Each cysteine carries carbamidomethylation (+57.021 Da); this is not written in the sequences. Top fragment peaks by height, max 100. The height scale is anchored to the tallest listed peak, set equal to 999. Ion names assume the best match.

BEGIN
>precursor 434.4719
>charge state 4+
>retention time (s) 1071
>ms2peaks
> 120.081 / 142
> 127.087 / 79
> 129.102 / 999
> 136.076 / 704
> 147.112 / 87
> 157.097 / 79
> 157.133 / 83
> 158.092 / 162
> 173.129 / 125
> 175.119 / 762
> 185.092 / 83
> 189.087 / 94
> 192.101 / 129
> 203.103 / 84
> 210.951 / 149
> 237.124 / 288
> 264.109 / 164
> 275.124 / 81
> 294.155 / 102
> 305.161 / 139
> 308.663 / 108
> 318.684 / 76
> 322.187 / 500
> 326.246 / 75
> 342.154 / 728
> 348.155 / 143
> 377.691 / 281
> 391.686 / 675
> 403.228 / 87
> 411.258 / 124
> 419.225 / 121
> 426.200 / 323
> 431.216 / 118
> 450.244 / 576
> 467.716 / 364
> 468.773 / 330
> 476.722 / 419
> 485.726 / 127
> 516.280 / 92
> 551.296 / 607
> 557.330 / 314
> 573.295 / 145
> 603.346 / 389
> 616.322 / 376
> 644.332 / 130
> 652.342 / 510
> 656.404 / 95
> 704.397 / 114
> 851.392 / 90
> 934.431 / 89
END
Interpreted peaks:
120.08	imm F
129.10	a2
157.10	b2
158.09	y1-NH3
175.12	y1
185.09	TT-H2O internal
189.09	ST internal
203.10	TT internal
275.12	HH internal
294.16	b3
305.16	y2-NH3
322.19	y2
342.15	b6++
391.69	b7++
426.20	b8-H2O++
431.22	b4
450.24	y3
476.72	b9-H2O++
485.73	b9++
551.30	y4
652.34	y5
851.39	b8-H2O
Assignment: GVHHHDVSTITTQFR
Estimated confidence: confident
Modified residues: none
Molecular formula: C75H115N25O23
Share of listed intensity explained: 58%
Bond coverage: 11 of 14
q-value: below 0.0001
Protein: GTP cyclohydrolase 1 (folE, Q9AAY3)
Position in protein: 179-193
Protein's organism: Caulobacter vibrioides
Precursor neutral mass: 1733.858 Da
Order not fixed by the main ion series: G1-V2, H5-D6, S8-T9

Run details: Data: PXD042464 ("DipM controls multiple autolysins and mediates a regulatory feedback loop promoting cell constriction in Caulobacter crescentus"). The sample derives from Caulobacter vibrioides. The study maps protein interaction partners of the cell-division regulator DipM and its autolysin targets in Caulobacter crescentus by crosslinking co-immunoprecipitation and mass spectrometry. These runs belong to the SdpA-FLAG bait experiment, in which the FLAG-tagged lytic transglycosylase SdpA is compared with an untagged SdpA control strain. Experimental condition: strain: NA1000 derivative; material: cells; extract: anti-FLAG co-immunoprecipitation after formaldehyde crosslinking. The digesting enzyme was trypsin. The instrument in this experiment was Q Exactive Plus; ions were fragmented by HCD.